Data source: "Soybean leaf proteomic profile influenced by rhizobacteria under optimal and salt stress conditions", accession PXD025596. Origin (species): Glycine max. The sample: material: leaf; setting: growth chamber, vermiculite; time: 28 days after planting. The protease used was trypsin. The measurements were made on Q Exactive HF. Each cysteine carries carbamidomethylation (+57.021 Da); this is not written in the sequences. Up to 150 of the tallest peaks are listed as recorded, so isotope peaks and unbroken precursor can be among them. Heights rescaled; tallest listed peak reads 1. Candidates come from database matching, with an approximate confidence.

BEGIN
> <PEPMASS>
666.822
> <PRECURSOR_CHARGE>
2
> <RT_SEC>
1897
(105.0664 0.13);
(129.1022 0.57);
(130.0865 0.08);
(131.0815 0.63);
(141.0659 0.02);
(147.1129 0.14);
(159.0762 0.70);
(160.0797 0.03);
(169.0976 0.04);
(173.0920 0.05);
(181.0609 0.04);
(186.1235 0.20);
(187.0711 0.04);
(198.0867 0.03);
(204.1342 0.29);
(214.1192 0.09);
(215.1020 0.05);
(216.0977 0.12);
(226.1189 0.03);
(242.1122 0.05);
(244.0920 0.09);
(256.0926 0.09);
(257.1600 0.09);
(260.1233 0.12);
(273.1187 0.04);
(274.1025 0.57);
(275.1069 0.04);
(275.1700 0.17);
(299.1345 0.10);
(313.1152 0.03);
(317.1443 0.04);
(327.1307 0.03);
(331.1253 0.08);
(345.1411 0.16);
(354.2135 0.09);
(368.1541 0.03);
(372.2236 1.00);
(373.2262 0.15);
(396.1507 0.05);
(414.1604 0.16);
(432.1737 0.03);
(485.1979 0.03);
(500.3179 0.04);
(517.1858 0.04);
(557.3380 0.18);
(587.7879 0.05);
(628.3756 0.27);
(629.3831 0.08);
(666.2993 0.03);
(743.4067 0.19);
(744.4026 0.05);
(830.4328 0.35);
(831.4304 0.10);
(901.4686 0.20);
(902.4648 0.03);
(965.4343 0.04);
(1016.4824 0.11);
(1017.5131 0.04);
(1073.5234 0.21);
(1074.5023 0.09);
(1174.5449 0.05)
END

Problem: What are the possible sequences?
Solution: SATGDASDAGKPAGK - almost certain, 99%

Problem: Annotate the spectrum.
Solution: y(1)-H2O 129.10 | y(1)-NH3 130.09 | a(2) 131.08 | b(2)-H2O 141.07 | y(1) 147.11 | b(2) 159.08 | b(2) M+1 160.08 | internal PA 169.10 | internal AT 173.09 | y(2)-H2O 186.12 | internal DA 187.07 | y(2) 204.13 | internal PAG 226.12 | b(3)-H2O 242.11 | internal GDA 244.09 | internal TGD-H2O 256.09 | y(3)-H2O 257.16 | b(3) 260.12 | internal TGD 274.10 | internal TGD M+1 275.11 | y(3) 275.17 | b(4)-H2O 299.13 | b(4) 317.14 | internal GDAS 331.13 | internal ATGD 345.14 | y(4)-H2O 354.21 | y(4) 372.22 | y(4) M+1 373.23 | b(5)-H2O 414.16 | b(5) 432.17 | b(6)-H2O 485.20 | y(5) 500.32 | y(6) 557.34 | y(13)++ 587.79 | y(7) 628.38 | y(7) M+1 629.38 | y(8) 743.41 | y(9) 830.43 | y(9) M+1 831.43 | y(10) 901.47 | y(10) M+1 902.46 | y(12) 1073.52

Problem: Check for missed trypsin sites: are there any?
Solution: The peptide contains none.

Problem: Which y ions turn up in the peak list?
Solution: y1, y2, y3, y4, y5, y6, y7, y8, y9, y10, y12 and y13.